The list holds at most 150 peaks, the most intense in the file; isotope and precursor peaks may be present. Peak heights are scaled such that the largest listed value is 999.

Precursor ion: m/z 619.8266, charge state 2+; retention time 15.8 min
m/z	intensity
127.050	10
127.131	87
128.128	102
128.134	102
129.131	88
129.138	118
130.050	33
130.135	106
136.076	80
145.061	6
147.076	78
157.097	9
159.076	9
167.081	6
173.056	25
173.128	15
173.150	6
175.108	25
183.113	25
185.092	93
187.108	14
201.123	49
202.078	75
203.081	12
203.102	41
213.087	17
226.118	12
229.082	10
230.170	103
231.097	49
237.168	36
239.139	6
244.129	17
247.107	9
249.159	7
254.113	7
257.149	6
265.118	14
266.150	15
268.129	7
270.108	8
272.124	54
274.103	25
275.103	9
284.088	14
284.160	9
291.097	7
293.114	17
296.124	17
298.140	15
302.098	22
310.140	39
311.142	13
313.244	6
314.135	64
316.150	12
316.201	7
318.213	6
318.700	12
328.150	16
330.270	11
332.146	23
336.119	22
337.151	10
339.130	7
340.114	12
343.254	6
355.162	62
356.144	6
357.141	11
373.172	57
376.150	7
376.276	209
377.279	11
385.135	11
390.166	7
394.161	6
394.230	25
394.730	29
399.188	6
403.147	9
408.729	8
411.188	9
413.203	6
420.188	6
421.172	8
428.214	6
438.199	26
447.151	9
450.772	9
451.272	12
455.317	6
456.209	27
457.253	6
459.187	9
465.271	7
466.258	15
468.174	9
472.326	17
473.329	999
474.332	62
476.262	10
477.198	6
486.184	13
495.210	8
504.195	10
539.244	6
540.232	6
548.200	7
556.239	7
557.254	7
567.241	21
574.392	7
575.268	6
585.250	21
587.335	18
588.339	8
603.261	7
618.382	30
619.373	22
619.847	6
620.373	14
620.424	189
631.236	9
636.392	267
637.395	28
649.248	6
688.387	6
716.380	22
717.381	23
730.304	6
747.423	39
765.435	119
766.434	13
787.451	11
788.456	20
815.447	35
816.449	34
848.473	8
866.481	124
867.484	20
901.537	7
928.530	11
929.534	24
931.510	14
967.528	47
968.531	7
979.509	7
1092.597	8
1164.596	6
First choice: GDVTTEYPK(+229.16)
Conf.: firm
Formula: C52[13C]4H88N11[15N]O19; Monoisotopic mass: 1237.6393 Da; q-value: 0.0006; Stretches of unproven order: G1-D2
Peak labels: 127.13 [reporter ion], 128.13 [reporter ion], 128.13 [reporter ion], 129.13 [reporter ion], 129.14 [reporter ion], 130.14 [reporter ion], 136.08 [imm. Y], 145.06 [a2], 173.06 [b2], 173.13 [int. VT-CO], 175.11 [int. TT-CO], 183.11 [int. VT-H2O], 185.09 [int. TT-H2O], 201.12 [int. VT], 203.10 [int. TT], 213.09 [int. TE-H2O], 230.17 [tag ion], 231.10 [int. TE], 244.13 [a3], 254.11 [b3-H2O], 265.12 [int. EY-CO], 272.12 [b3], 275.10 [int. EY-H2O], 293.11 [int. EY], 298.14 [int. DVT-H2O], 314.14 [int. TTE-H2O], 316.15 [int. DVT], 332.15 [int. TTE], 355.16 [b4-H2O], 373.17 [b4], 376.15 [int. TEY-H2O], 376.28 [y1], 377.28 [y1 iso1], 390.17 [int. EYP], 394.16 [int. TEY], 455.32 [y2-H2O], 456.21 [b5-H2O], 473.33 [y2], 474.33 [y2 iso1], 495.21 [int. TTEY], 575.27 [a6], 585.25 [b6-H2O], 603.26 [b6], 618.38 [y3-H2O], 636.39 [y3], 637.40 [y3 iso1], 747.42 [y4-H2O], 765.44 [y4], 766.43 [y4 iso1], 848.47 [y5-H2O], 866.48 [y5], 867.48 [y5 iso1], 967.53 [y6], 968.53 [y6 iso1], 1164.60 [y8-NH3]

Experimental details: The sample material stems from Chryseobacterium sp. P567. Conditions of this sample: strain: WX1; material: cells; time: 24 h; medium: doxycycline degradation medium. The peptides result from digestion with trypsin. Precursors were fragmented using HCD; instrument: Orbitrap Exploris 480.